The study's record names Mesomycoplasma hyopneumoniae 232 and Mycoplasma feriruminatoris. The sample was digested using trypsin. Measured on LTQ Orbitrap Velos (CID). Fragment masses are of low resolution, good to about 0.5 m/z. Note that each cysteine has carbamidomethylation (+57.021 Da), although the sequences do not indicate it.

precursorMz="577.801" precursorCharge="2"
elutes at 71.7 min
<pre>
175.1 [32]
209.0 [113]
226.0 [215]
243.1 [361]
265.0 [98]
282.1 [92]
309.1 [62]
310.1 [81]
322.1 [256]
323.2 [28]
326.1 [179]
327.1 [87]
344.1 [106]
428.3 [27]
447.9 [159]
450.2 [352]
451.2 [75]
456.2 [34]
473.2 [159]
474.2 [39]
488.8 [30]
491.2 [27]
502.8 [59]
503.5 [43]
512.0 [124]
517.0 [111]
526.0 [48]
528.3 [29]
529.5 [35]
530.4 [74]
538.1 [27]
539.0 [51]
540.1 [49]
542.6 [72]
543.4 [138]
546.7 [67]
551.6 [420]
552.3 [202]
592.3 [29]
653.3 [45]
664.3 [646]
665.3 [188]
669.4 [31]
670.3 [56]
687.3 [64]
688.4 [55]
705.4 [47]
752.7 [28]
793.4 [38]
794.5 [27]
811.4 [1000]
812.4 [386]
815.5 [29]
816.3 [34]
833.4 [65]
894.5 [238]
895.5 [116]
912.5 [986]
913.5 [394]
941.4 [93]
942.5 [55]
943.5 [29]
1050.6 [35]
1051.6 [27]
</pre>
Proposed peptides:
1. NQTFTLQFR (99%)
Theoretical neutral mass: 1153.5880 Da; Intensity explained: 72%; Bond coverage: 7 of 8; Protein match: P146 adhesin like-protein, p97 paralog (p146, Q5ZZM3); Position in protein: 125-133; Species: Mesomycoplasma hyopneumoniae; Neutral mass: 1153.587 Da; Residues the ladder does not order: N1-Q2
Fragment assignments:
<pre>
175.1 [32] [y1+]
209.0 [113] [?]
226.0 [215] [b2-NH3+]
243.1 [361] [b2+]
265.0 [98] [?]
282.1 [92] [y4++]
309.1 [62] [?]
310.1 [81] [?]
322.1 [256] [y2+]
323.2 [28] [?]
326.1 [179] [b3-H2O+]
327.1 [87] [?]
344.1 [106] [b3+]
428.3 [27] [?]
447.9 [159] [y7-H2O++]
450.2 [352] [y3+]
451.2 [75] [y3+ isotope]
456.2 [34] [?]
473.2 [159] [b4-H2O+]
474.2 [39] [?]
488.8 [30] [?]
491.2 [27] [b4+]
502.8 [59] [?]
503.5 [43] [?]
512.0 [124] [y8-H2O++]
517.0 [111] [?]
526.0 [48] [?]
528.3 [29] [?]
529.5 [35] [?]
530.4 [74] [?]
538.1 [27] [?]
539.0 [51] [?]
540.1 [49] [?]
542.6 [72] [?]
543.4 [138] [?]
546.7 [67] [?]
551.6 [420] [?]
552.3 [202] [?]
592.3 [29] [b5+]
653.3 [45] [?]
664.3 [646] [y5+]
665.3 [188] [y5+ isotope]
669.4 [31] [?]
670.3 [56] [?]
687.3 [64] [b6-H2O+]
688.4 [55] [?]
705.4 [47] [b6+]
752.7 [28] [?]
793.4 [38] [y6-H2O+]
794.5 [27] [?]
811.4 [1000] [y6+]
812.4 [386] [y6+ isotope]
815.5 [29] [b7-H2O+]
816.3 [34] [b7-NH3+]
833.4 [65] [b7+]
894.5 [238] [y7-H2O+]
895.5 [116] [y7-H2O+ isotope]
912.5 [986] [y7+]
913.5 [394] [y7+ isotope]
941.4 [93] [?]
942.5 [55] [?]
943.5 [29] [?]
1050.6 [35] [?]
1051.6 [27] [?]
</pre>